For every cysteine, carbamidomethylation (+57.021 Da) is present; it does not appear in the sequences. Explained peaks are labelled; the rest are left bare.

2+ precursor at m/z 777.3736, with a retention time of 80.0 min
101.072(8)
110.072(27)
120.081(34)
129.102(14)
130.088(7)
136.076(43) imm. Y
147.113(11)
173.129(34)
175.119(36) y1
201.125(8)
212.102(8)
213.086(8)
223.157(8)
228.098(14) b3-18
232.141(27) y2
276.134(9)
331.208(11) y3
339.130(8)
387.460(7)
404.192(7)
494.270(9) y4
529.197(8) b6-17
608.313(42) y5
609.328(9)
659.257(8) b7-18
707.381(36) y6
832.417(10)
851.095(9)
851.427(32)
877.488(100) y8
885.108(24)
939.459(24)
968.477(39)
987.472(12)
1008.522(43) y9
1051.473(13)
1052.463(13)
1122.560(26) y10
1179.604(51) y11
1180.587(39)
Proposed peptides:
* GSTEGNMGLVNYVGR (prob. 99%)
PTMs: none | Calculated monoisotopic mass: 1552.7304 Da | Mass error: +1.5 ppm | Matched intensity: 52% | Bond coverage: 10 of 14 | Measured neutral mass: 1552.733 Da

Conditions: Species: Homo sapiens. Experimental condition: method: Q Exactive, LC-MS/MS. Dissociation method: HCD.